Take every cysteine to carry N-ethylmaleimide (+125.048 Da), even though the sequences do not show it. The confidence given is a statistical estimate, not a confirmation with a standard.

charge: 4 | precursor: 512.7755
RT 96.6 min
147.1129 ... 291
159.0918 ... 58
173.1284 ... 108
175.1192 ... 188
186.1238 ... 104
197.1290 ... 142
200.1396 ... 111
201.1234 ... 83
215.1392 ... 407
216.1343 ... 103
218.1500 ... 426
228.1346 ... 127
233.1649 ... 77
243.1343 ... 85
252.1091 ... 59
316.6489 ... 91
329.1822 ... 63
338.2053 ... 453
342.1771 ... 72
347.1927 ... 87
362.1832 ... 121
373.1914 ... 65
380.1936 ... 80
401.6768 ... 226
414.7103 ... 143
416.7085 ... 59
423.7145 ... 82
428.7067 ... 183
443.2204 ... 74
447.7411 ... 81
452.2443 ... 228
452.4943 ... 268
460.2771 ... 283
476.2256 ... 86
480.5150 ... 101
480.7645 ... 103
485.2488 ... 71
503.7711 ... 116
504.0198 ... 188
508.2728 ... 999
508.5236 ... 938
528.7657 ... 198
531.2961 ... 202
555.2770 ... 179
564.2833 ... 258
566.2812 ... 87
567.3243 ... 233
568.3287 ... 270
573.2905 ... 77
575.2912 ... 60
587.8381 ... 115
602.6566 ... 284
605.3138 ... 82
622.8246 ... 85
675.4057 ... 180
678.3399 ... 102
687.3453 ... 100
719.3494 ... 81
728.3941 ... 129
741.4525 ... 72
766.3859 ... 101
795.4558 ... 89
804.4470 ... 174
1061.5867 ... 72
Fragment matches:
mz,ion
147.1129,y1 +K
218.1500,y2 +A
347.1927,y3 +E
460.2771,y4 +I
675.4057,y6 +SK
338.2053,y6^2
804.4470,y7 +E
1061.5867,y10 +SAV
531.2961,y10^2
587.8381,y11^2 +L
728.3941,y14^2 +GSH
602.6566,y17^3 +HNV
452.2443,y17^4
480.5150,y18^4 +I
243.1343,b2 +EI
380.1936,b3 +H
573.2905,b11^2
622.8246,b12^2 +V
687.3453,b13^2 +E
200.1396,y2-18
201.1234,y2-17
329.1822,y3-18
362.1832,b3-18
476.2256,b4-18
575.2912,b5-18
719.3494,b7-18
428.7067,b8-18^2
485.2488,b9-18^2
528.7657,b10-18^2
564.2833,b11-18^2
678.3399,b13-18^2
215.1392,a2
508.2728,parent-18^4
508.5236,parent-17^4
216.1343,int SK
252.1091,int HN
452.4943,y17^4 M+1
480.7645,y18^4 M+1
Top hit: EIHNVGSHLSAVESKIEAK, probability 0.99
Modifications: none; Molecular formula: C88H146N26O30; Calculated monoisotopic mass: 2047.0698 Da; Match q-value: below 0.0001; From protein: Structural maintenance of chromosomes protein (SMC1, Q9VCD8); Location: 927-945; Protein's organism: Drosophila melanogaster; Precursor neutral mass: 2047.073 Da; Order taken from the database: N4-V5, G6-H8, S10-A11, S14-K15

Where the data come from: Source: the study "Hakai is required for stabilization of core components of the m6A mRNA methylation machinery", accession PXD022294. Sample: Drosophila melanogaster. Sample details: strain: S2R+; material: cells; genotype: control knockdown (lacZ dsRNA). The digestion used trypsin. Instrument used: Q Exactive Plus. Fragmentation used: HCD.